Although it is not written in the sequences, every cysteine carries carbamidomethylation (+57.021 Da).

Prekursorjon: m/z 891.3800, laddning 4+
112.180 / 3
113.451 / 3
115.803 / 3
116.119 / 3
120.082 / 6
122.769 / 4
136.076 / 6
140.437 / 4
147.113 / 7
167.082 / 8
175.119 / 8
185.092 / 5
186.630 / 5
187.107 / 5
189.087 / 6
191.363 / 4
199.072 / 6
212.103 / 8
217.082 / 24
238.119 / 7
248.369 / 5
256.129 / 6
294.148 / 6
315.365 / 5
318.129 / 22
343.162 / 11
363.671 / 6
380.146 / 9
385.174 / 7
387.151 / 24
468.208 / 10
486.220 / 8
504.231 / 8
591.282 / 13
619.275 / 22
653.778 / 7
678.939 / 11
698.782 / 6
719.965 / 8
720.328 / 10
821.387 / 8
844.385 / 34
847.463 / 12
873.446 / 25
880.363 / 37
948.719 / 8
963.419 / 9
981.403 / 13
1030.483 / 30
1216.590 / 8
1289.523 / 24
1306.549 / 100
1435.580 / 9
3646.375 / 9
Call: SETSVANGSQSESSVSTPSASFEPNNTCENSQSR
Assignment confidence: 0.90
Theoretical neutral mass: 3561.5034 Da | Error: -3.5 ppm | Matched intensity: 61% | Bond coverage: 10 of 33 | Order not fixed by the main ion series: S1-E2, S4-V5, A6-F22, P24-N26, N30-S33
Assignments: 175.119: y_1, 591.282: y_5, 720.328: y_6, 880.363: y_7, 981.403: y_8, 1306.549: y_11, 653.778: y_11(2+), 1435.580: y_12, 217.082: b_2, 318.129: b_3, 504.231: b_5, 1289.523: y_11-NH3, 199.072: b_2-H2O, 387.151: b_4-H2O, 486.220: b_5-H2O, 189.087: a_2, 167.082: int. PS-H2O, 185.092: int. PS, 187.107: int. SV, 212.103: int. PN, 238.119: int. PSA-H2O, 256.129: int. PSA, 343.162: int. PSAS, 619.275: int. PSASFE, 120.082: Imm-F

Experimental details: Source organism: Homo sapiens. Conditions of this sample: strain: HEK293T; material: cells; method: Q Exactive, data-dependent MS/MS. Enzyme used for proteolysis: trypsin. The spectra were recorded with HCD fragmentation.